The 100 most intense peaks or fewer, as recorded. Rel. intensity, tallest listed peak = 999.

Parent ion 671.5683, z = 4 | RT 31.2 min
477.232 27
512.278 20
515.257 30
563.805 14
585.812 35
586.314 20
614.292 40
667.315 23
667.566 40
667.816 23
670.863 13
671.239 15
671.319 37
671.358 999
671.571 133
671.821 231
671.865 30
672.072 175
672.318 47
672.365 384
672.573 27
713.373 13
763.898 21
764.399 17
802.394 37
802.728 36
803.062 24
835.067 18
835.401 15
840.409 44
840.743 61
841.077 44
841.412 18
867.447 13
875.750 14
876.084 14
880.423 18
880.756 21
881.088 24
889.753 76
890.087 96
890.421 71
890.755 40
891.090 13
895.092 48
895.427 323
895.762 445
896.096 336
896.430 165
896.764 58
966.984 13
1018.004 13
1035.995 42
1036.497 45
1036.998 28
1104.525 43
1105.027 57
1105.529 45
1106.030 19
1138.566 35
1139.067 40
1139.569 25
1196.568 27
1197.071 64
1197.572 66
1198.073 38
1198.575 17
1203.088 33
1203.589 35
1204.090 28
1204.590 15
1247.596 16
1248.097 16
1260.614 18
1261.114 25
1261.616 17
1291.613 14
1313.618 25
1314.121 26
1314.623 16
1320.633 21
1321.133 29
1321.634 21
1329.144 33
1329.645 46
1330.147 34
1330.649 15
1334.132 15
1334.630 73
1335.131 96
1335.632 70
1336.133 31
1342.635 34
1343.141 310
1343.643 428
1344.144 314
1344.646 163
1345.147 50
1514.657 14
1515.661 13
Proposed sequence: SSTSPHRPRFSPATHPSEGLEENY - 99%
Modified residues: none; Monoisotopic mass: 2682.2423 Da; From protein: Plasminogen (PLG, P00747); Position in protein: 128-151; Neutral mass: 2682.244 Da; Order not fixed by the main ion series: S1-T3, S4-P5, R7-P8, S11-A13, H15-E21
Peak labels: 477.232 c5, 512.278 c9++, 585.812 c10++, 586.314 c10++ 13C, 614.292 c6, 667.315 precursor-NH3++++, 667.566 precursor-NH3++++ 13C, 667.816 precursor-NH3++++ 13C2, 671.571 precursor++++, 671.821 precursor++++ 13C, 672.072 precursor++++ 13C2, 672.318 precursor++++ 13C3, 713.373 c13++, 763.898 c14++, 764.399 c14++ 13C, 802.394 c22+++, 802.728 c22+++ 13C, 803.062 c22+++ 13C2, 840.409 c23+++, 840.743 c23+++ 13C, 841.077 c23+++ 13C2, 841.412 c23+++ 13C3, 867.447 c8, 895.092 precursor+++, 1035.995 z18++, 1036.497 z18++ 13C, 1036.998 z18++ 13C2, 1104.525 z19++, 1105.027 z19++ 13C, 1105.529 z19++ 13C2, 1106.030 z19++ 13C3, 1138.566 c21++, 1139.067 c21++ 13C, 1139.569 c21++ 13C2, 1196.568 z21++, 1197.071 z21++ 13C, 1197.572 z21++ 13C2, 1198.073 z21++ 13C3, 1203.088 c22++, 1203.589 c22++ 13C, 1204.090 c22++ 13C2, 1204.590 c22++ 13C3, 1514.657 z14, 1515.661 z14+H

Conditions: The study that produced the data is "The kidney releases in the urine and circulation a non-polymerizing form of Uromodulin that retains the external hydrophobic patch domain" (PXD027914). Origin (species): Homo sapiens. Sample conditions: method: Orbitrap Fusion Lumos, chymotrypsin digest, EThcD. The protease used was chymotrypsin. The fragmentation method was EThcD.